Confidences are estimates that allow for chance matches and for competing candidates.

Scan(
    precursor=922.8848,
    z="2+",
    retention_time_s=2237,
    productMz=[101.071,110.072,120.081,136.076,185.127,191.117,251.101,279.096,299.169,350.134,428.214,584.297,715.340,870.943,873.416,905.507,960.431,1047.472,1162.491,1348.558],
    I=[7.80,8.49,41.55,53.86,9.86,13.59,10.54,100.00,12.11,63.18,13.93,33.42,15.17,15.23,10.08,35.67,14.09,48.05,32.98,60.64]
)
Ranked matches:
- YDAFGEDSSSAMGVENR[Label:13C(6)15N(4)]	very high
Modified residues: a heavy SILAC label on R17
Error: -0.4 ppm
Matched intensity: 87%
Cleavages seen: 12 of 16
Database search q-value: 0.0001
Measured neutral mass: 1843.755 Da
Annotated peaks:
  185.13 y1
  299.17 y2
  428.21 y3
  584.30 y5
  715.34 y6
  873.42 y8
  960.43 y9
  1047.47 y10
  1162.49 y11
  1348.56 y13
  279.10 b2
  350.13 b3
  251.10 a2
  120.08 immonium F
  136.08 immonium Y

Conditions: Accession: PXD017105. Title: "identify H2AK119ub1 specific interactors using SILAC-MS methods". Species sampled: Homo sapiens. Conditions of this sample: strain: HEK293T; material: nuclear extract pull-down; extract: mononucleosome pull-down, in-gel digest; bait: H2AK119ub1 mononucleosome and unmodified H2A mononucleosome mixed. Peptides were generated by digestion with trypsin. Mass spectrometer Q Exactive, fragmentation HCD.